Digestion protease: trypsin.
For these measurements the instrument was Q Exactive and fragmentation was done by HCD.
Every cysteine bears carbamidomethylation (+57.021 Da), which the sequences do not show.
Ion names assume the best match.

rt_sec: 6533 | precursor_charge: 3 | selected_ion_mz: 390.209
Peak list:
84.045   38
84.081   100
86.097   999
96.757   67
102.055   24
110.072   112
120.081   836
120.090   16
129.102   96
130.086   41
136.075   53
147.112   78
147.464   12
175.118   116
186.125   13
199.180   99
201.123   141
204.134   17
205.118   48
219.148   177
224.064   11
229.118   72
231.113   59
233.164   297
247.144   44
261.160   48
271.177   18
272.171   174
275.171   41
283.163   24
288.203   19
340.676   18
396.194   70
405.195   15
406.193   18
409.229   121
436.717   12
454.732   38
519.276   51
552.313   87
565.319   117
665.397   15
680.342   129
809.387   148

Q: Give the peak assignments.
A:
* 175.118 = y(1)+ +R
* 272.171 = y(2)+ +P
* 409.229 = y(3)+ +H
* 205.118 = y(3)++
* 565.319 = y(5)+ +GV
* 283.163 = y(5)++
* 680.342 = y(6)+ +D
* 340.676 = y(6)++
* 809.387 = y(7)+ +E
* 405.195 = y(7)++
* 454.732 = y(8)++ +V
* 261.160 = b(2)+ +LF
* 396.194 = y(7)-H2O++
* 233.164 = a(2)+
* 201.123 = internal-VE-CO
* 219.148 = internal-FV-CO
* 229.118 = internal-VE
* 247.144 = internal-FV
* 84.045 = immonium E-H2O
* 86.097 = immonium L/I
* 102.055 = immonium E
* 110.072 = immonium H
* 120.081 = immonium F

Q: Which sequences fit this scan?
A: LFVEDGVHPR
Reliability: 99%

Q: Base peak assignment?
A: The identity of the m/z 86.097 peak is immonium L/I: the immonium ion of leucine or isoleucine.

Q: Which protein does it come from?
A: T-complex protein 1 subunit eta (TRIADDRAFT_51102, B3SBX6, Trichoplax adhaerens), residues 114 to 123.

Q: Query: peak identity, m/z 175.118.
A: What appears at m/z 175.118 is y(1)+, namely the last residue (R), charge 1+.